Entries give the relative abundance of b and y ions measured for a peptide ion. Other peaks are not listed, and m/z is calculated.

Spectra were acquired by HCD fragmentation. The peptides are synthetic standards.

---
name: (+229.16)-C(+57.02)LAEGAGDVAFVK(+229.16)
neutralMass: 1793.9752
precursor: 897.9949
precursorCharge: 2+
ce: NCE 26
mass: [376.276,390.201,475.344,503.285,574.322,622.413,693.450,703.365,760.386,792.518,831.423,907.545,964.567,1003.472,1035.604,1092.625,1102.540,1173.577,1221.668,1292.705,1320.646,1405.789,1419.714]
RelativeIntensity: [100.00,48.00,38.99,50.00,45.00,40.99,37.99,81.01,25.00,83.01,38.99,12.00,43.99,100.00,15.00,75.00,32.01,37.01,30.00,39.99,36.01,25.00,41.99]
annotation: ["y1","b1","y2","b2","b3","y3","y4","b4","b5","y5","b6","y6","y7","b8","y8","y9","b9","b10","y10","y11","b11","y12","b12"]

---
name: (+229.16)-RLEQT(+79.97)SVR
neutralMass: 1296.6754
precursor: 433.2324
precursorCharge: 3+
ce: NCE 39
mass: [175.119,193.639,274.187,314.703,361.219,378.732,628.398]
RelativeIntensity: [100.00,23.00,12.00,41.99,37.01,15.00,8.00]
annotation: ["y1","b1++","y2","b3++","y3","b4++","b3"]

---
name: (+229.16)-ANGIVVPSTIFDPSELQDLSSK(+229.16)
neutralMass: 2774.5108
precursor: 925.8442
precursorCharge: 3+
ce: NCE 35
mass: [301.207,376.276,463.308,472.272,550.340,585.356,663.424,666.864,684.424,778.451,783.493,906.509,1019.593,1068.625,1148.636,1181.709,1235.668,1328.778,1332.721,1443.804,1447.748,1594.816]
RelativeIntensity: [15.00,34.01,18.99,4.00,33.01,22.00,22.00,4.00,62.99,24.00,100.00,18.01,13.00,8.00,4.00,6.00,5.00,5.00,25.00,12.00,6.00,5.00]
annotation: ["b1","y1","y2","b3","y3","b4","y4","y10++","b5","y5","b6","y6","y7","b9","y8","b10","y9","b11","y10","b12","y11","y12"]

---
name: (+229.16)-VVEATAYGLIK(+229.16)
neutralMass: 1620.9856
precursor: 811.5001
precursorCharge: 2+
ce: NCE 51
mass: [329.239,376.276,428.307,489.360,557.350,602.444,628.387,659.465,729.434,800.472,963.535]
RelativeIntensity: [100.00,28.00,38.99,9.00,52.00,2.00,23.00,3.00,14.00,5.00,1.00]
annotation: ["b1","y1","b2","y2","b3","y3","b4","y4","b5","b6","b7"]

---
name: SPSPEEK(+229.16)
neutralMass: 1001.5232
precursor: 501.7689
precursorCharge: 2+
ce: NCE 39
mass: [185.092,272.124,366.210,376.276,409.727,505.318,634.361,731.414,818.446]
RelativeIntensity: [89.01,27.00,100.00,52.98,7.00,79.98,58.98,91.02,37.99]
annotation: ["b2","b3","y4++","y1","y5++","y2","y3","y4","y5"]

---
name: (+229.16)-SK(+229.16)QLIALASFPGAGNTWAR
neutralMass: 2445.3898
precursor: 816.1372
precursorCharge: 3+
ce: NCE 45
mass: [175.119,246.156,267.145,317.202,337.734,401.763,432.235,458.305,465.233,514.847,533.283,550.366,606.908,642.426,674.460,685.942,704.347,759.476,775.385,802.519,832.406,915.603,929.459,1028.687,1076.527,1099.724,1163.559,1212.808,1234.596,1347.680,1418.718,1531.802]
RelativeIntensity: [36.01,4.00,4.00,7.00,10.00,66.99,8.00,100.00,2.00,74.02,5.00,83.98,23.00,9.00,8.00,3.00,8.00,5.00,5.00,20.00,23.00,20.00,46.00,12.00,6.00,11.00,11.00,4.00,9.00,4.00,5.00,2.00]
annotation: ["y1","y2","y4++","b1","b2++","b3++","y3","b4++","y9++","b5++","y4","b6++","b7++","b8++","b2","b9++","y6","b10++","y7","b3","y8","b4","y9","b5","y10","b6","y11","b7","y12","y13","y14","y15"]

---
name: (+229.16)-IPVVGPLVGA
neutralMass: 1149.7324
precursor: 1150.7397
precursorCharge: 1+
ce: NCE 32
mass: [246.145,343.254,440.307,456.282,513.303,539.375,612.372,638.444,695.465,792.518,808.493,905.602,1004.671,1061.692]
RelativeIntensity: [4.00,100.00,11.00,13.00,11.00,49.00,6.00,58.01,28.00,2.00,27.00,17.00,18.01,3.00]
annotation: ["y3","b1","b2","y5","y6","b3","y7","b4","b5","b6","y9","b7","b8","b9"]